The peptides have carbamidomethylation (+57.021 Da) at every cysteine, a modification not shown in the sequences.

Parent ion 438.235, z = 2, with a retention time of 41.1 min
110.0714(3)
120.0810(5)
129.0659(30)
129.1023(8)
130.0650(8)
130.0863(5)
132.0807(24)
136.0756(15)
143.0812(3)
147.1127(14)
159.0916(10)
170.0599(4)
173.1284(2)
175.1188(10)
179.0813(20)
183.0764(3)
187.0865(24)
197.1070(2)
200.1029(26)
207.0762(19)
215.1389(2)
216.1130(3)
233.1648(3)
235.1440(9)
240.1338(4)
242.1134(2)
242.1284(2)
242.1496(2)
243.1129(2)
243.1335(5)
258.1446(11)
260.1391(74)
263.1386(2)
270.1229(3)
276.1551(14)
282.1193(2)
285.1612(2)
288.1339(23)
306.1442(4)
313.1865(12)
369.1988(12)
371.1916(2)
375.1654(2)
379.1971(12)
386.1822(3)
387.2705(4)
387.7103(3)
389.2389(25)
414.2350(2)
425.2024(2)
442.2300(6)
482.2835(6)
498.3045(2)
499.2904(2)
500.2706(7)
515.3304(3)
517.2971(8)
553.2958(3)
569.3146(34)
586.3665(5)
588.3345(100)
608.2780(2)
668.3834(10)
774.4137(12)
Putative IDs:
- TWAQLEK, 0.99
Formula: C40H62N10O12; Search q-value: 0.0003; Protein: Glycerol dehydrogenase (A0A0F7SVX0); Neutral mass: 874.455 Da; Residues the ladder does not order: none
Assignments:
* 129.10 = y1-H2O
* 130.09 = y1-NH3
* 147.11 = y1
* 159.09 = Imm-W
* 200.10 = int(AQ)
* 215.14 = int(LE-CO)
* 242.15 = int(QL)
* 243.13 = int(LE)
* 258.14 = y2-H2O
* 260.14 = a2
* 270.12 = b2-H2O
* 276.16 = y2
* 288.13 = b2
* 313.19 = int(AQL)
* 371.19 = int(QLE)
* 379.20 = y6-NH3++
* 386.18 = int(WAQ)
* 387.71 = y6++
* 389.24 = y3
* 442.23 = int(AQLE)
* 499.29 = y4-H2O
* 500.27 = y4-NH3
* 517.30 = y4
* 588.33 = y5
* 774.41 = y6
Probably mixed in: SGHVGTSVAQLVR (3+, m/z 437.58): y1 175.12, b3 282.12, y3 387.27, y4 515.33, y5 586.37

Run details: Material from Phaffia rhodozyma was analysed. The sample: strain: CBS 6938; material: cells; time: 12 h culture; extract: K-ε-GG ubiquitin remnant peptide enrichment. Digested with trypsin. Instrument = Q Exactive HF-X; fragmentation = HCD.